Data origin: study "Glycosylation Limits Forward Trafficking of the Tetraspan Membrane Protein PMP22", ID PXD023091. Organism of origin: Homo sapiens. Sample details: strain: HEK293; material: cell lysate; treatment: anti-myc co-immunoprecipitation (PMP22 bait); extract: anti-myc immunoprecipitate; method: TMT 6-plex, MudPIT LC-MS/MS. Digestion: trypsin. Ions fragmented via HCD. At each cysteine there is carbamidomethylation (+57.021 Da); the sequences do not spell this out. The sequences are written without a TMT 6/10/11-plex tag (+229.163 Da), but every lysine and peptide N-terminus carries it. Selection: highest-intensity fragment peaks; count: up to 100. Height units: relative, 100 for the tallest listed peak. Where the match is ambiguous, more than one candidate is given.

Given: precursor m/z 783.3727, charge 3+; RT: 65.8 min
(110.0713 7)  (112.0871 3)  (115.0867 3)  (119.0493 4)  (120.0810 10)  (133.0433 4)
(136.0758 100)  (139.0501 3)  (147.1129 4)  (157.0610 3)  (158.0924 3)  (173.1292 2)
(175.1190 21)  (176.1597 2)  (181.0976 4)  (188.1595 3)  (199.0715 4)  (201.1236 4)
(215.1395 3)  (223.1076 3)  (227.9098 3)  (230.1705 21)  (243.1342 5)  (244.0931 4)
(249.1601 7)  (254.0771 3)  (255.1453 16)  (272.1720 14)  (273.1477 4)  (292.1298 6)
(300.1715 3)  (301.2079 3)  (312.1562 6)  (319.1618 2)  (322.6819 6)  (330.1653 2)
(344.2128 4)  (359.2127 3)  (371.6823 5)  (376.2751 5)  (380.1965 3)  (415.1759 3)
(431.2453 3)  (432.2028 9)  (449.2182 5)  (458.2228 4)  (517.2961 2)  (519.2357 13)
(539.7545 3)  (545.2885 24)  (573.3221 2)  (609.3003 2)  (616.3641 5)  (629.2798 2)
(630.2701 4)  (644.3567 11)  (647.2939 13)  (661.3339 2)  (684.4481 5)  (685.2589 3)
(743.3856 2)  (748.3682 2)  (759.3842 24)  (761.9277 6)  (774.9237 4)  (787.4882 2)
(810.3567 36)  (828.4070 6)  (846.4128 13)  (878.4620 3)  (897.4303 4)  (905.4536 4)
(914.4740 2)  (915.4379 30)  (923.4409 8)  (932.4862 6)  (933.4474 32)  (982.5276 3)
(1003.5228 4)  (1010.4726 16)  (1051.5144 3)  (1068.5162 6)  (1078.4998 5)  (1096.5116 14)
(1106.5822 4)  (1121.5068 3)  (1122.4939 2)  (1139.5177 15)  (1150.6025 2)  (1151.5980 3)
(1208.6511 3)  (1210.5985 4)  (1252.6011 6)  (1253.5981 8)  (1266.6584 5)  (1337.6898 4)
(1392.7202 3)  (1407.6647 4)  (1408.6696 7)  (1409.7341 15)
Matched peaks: 112.0871 is Imm-R-NH3, 133.0433 is Imm-C(cam), 136.0758 is Imm-Y, 158.0924 is y1-NH3, 173.1292 is internal-SL-CO, 175.1190 is y1, 201.1236 is internal-SL, 215.1395 is internal-LE-CO, 230.1705 is intact tag, 243.1342 is internal-LE, 255.1453 is y2-NH3, 272.1720 is y2, 292.1298 is internal-YQ, 312.1562 is internal-LES-H2O, 330.1653 is internal-LES, 344.2128 is b1, 415.1759 is y3-NH3, 431.2453 is b2, 432.2028 is y3, 517.2961 is a3, 519.2357 is y4, 545.2885 is b3, 616.3641 is a4, 629.2798 is y5-H2O, 630.2701 is y5-NH3, 644.3567 is b4, 647.2939 is y5, 759.3842 is b5, 810.3567 is y6, 828.4070 is b6-H2O, 846.4128 is b6, 905.4536 is a7, 915.4379 is b7-H2O, 923.4409 is y7, 933.4474 is b7, 1010.4726 is y8, 1068.5162 is a8, 1078.4998 is b8-H2O, 1096.5116 is b8, 1121.5068 is y9-H2O, 1122.4939 is y9-NH3, 1139.5177 is y9, 1252.6011 is y10, 1253.5981 is y10 isotope, 1407.6647 is b11-H2O, 1408.6696 is b11-H2O isotope
ID: NSNVDSSYLESLYQSCPR
Chance of being right: 99%
Competing matches: none in contention
Modified residues: only the fixed ones | Molecular formula: C96[13C]4H155N26[15N]O36S | Precursor mass error: +0.4 ppm | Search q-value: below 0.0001 | From protein: Zinc finger CCCH-type antiviral protein 1 (ZC3HAV1, Q7Z2W4)